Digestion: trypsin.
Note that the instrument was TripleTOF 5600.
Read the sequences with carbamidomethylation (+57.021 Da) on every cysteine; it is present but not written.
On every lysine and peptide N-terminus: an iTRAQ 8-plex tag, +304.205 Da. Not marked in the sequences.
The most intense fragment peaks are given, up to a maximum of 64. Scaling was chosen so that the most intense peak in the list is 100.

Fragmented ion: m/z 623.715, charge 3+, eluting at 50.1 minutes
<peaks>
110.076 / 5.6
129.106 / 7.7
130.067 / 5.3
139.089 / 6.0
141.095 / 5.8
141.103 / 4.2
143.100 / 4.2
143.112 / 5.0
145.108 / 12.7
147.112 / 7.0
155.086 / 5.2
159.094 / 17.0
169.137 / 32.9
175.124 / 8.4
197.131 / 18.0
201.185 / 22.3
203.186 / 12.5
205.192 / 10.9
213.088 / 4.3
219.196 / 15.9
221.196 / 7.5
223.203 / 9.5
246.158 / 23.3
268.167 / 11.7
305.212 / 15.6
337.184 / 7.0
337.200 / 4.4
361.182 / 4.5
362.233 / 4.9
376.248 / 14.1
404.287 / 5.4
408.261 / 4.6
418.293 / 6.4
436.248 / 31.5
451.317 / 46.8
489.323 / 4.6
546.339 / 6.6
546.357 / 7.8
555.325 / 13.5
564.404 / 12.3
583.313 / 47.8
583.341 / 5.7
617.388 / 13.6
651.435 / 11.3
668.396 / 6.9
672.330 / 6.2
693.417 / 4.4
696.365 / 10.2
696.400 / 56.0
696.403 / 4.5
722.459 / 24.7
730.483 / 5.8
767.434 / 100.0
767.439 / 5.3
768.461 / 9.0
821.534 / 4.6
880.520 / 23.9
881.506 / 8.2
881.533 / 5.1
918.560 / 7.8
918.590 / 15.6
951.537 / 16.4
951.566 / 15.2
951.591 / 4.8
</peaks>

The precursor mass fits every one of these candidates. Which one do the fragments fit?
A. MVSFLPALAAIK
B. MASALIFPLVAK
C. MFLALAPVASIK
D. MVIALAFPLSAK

Answer: C
Ion matches (b and y): 3 for A, 3 for B, 12 for C and 3 for D.

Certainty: 0.99
Ions assigned: 451.317 -> y1; 564.404 -> y2; 651.435 -> y3; 722.459 -> y4; 821.534 -> y5; 918.590 -> y6; 436.248 -> b1; 583.313 -> b2; 696.403 -> b3; 767.439 -> b4; 880.520 -> b5; 951.566 -> b6; 408.261 -> a1; 555.325 -> a2; 305.212 -> intact tag